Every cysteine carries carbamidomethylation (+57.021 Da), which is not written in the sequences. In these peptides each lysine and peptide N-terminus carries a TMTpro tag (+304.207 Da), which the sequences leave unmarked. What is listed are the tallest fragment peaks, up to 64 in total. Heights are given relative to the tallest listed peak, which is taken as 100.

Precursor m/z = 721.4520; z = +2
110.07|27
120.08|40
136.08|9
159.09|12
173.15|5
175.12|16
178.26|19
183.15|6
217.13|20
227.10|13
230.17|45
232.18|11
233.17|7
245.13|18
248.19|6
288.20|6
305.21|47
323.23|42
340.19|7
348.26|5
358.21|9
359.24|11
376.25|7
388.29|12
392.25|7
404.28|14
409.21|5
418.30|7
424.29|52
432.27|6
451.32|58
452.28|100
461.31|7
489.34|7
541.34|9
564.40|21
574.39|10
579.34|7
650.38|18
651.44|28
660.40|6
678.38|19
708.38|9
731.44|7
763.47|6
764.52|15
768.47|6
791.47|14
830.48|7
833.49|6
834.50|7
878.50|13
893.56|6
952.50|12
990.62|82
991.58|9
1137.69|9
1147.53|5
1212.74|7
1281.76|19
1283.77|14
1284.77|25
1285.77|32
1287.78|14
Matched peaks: 451.32 (y1); 564.40 (y2); 651.44 (y3); 764.52 (y4); 893.56 (y5); 990.62 (y6); 452.28 (b1); 678.38 (b3); 791.47 (b4); 878.50 (b5); 991.58 (b6); 424.29 (a1); 650.38 (a3); 763.47 (a4); 227.10 (int(PE)); 340.19 (int(PEL)); 120.08 (F immonium); 305.21 (intact tag)
Top candidate: FPELSLK
How sure: near certain
Could also be: n/a
Modified residues: only the fixed ones
Mass error: +4.0 ppm
Share of listed intensity explained: 50%
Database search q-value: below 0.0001
From protein: Deaminated glutathione amidase (Nit1, Q8VDK1)
Observed mass: 1440.889 Da

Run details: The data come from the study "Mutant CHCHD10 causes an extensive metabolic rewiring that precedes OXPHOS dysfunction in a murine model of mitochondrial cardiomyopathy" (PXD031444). The sample derives from Mus musculus. Heart tissue was minced, homogenized and lysed in 9 M urea, 50 mM Tris pH 8 with phosphatase and protease inhibitors. LC-MS/MS was run on an Orbitrap Fusion Lumos. Experimental condition: material: heart. Proteins were proteolysed with trypsin. How were the spectra acquired? On Orbitrap Fusion Lumos, using HCD.